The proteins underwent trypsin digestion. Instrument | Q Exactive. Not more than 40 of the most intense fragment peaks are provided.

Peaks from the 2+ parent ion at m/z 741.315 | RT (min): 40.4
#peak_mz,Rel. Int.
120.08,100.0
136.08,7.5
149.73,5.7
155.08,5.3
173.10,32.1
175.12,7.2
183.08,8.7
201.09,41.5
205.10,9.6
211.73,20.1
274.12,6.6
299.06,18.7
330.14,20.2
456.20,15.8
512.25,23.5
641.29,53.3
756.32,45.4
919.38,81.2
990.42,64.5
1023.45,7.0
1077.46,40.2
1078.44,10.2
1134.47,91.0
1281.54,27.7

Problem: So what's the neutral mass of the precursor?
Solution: By the relation M = (m/z − 1.00728) × 2, M is 1480.615 Da.

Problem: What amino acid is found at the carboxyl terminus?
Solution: Arginine [R].

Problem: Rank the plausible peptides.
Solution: EAFGSAYDEYSSR - 0.99

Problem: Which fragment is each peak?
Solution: 175.12: y1 | 512.25: y4 | 641.29: y5 | 756.32: y6 | 919.38: y7 | 990.42: y8 | 1077.46: y9 | 1134.47: y10 | 1281.54: y11 | 201.09: b2 | 183.08: b2-H2O | 330.14: b3-H2O | 205.10: int(FG) | 120.08: F immonium | 136.08: Y immonium